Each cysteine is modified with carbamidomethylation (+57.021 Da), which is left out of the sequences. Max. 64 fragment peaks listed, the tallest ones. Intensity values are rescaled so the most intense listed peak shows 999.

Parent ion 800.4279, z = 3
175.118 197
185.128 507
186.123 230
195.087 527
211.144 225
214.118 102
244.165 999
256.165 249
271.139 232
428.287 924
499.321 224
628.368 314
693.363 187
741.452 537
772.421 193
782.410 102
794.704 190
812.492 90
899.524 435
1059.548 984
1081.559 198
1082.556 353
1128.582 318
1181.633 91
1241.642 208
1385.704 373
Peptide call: LAALAEKAGMDGLVCSALEAPALK (prob. 0.90)
Molecular formula: C104H179N27O33S2
Theoretical neutral mass: 2398.2600 Da
Error: +0.8 ppm
Share of listed intensity explained: 53%
Cleavages seen: 11 of 23
From protein: Orotidine 5'-phosphate decarboxylase (pyrF, Q88LW2)
Protein positions: 145-168
Species: Pseudomonas putida
Precursor neutral mass: 2398.262 Da
Order not fixed by the main ion series: L1-A2, L4-G12, P21-K24
Fragment annotation: 185.128 is b2; 256.165 is b3; 428.287 is y4; 499.321 is y5; 628.368 is y6; 741.452 is y7; 812.492 is y8; 899.524 is y9; 1059.548 is y10; 1128.582 is b12; 1241.642 is b13

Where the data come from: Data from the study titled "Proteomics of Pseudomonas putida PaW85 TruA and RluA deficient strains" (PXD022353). This one is from Pseudomonas putida KT2440. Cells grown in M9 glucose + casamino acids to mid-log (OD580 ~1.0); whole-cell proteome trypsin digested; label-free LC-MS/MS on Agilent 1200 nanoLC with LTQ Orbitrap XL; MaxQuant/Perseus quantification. Sample details: strain: PaW85 (KT2440 isogenic); material: whole cells; genotype: truA deletion; medium: M9 glucose + casamino acids; time: mid-log phase. The peptides come from proteins digested with trypsin. Source instrument: LTQ Orbitrap XL.